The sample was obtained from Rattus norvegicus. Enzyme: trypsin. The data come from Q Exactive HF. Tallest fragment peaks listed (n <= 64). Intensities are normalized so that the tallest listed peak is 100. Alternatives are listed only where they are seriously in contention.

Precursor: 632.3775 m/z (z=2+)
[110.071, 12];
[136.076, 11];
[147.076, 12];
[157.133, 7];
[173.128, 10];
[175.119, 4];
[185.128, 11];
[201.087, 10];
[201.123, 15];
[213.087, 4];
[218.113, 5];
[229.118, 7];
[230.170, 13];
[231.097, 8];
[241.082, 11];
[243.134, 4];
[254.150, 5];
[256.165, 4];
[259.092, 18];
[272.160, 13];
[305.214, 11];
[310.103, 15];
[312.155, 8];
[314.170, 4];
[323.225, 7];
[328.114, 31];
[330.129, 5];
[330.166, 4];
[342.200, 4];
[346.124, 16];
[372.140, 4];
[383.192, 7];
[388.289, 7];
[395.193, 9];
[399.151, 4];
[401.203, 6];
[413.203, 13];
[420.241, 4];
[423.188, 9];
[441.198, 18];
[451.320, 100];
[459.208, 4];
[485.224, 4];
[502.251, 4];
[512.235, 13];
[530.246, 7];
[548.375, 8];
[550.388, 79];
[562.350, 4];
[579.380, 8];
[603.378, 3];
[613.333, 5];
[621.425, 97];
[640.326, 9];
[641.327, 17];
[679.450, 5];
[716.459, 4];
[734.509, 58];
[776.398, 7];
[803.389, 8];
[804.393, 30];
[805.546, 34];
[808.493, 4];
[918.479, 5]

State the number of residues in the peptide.
Its length is 9 residues.

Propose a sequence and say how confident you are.
EESLALAVK(+304.21)
Assignment confidence: almost certain

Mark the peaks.
451.320  y1
550.388  y2
621.425  y3
734.509  y4
805.546  y5
259.092  b2
346.124  b3
459.208  b4
530.246  b5
241.082  b2-H2O
328.114  b3-H2O
441.198  b4-H2O
512.235  b5-H2O
231.097  a2
502.251  a5
157.133  int(LA-CO)
173.128  int(SL-CO)
185.128  int(LA)
201.123  int(SL)
254.150  int(SLA-H2O)
256.165  int(ALA)
272.160  int(SLA)
312.155  int(ESL-H2O)
330.166  int(ESL)
401.203  int(ESLA)
305.214  whole tag

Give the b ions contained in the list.
b2, b3, b4 and b5.

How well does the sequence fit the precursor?
Using the theoretical m/z of 632.3776, one obtains an error of -0.2 ppm.